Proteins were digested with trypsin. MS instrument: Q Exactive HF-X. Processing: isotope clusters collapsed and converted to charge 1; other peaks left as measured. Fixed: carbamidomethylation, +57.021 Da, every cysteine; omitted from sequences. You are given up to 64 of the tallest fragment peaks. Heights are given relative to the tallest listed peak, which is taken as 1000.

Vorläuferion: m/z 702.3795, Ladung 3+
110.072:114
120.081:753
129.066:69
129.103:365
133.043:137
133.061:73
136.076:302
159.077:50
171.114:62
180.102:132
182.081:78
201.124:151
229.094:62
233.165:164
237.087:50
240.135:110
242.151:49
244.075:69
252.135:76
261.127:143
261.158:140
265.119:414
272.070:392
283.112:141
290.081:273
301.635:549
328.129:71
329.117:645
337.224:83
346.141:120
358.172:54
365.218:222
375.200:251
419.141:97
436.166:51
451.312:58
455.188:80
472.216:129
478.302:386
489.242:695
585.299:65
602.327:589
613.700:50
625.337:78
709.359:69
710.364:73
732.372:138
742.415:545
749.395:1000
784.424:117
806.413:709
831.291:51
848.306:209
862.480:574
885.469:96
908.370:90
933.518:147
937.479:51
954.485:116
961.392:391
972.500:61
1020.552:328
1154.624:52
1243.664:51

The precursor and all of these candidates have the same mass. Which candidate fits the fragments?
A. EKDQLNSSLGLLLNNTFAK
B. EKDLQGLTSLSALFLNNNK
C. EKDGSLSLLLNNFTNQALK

B = EKDLQGLTSLSALFLNNNK. Matched b and y ions: 1 for A, 12 for B and 0 for C.

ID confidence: very high
Labelled peaks: 120.081 (Imm-F); 129.103 (y1-H2O); 159.077 (internal SA); 171.114 (internal GL); 201.124 (internal SL); 229.094 (internal NN); 240.135 (b2-H2O); 242.151 (internal LQ); 261.158 (y2); 358.172 (y3-NH3); 375.200 (y3); 472.216 (y4-NH3); 489.242 (y4); 585.299 (y5-NH3); 602.327 (y5); 732.372 (y6-NH3); 749.395 (y6); 784.424 (b7); 862.480 (y7); 885.469 (b8); 933.518 (y8); 954.485 (b9-H2O); 972.500 (b9); 1020.552 (y9); 1243.664 (b12)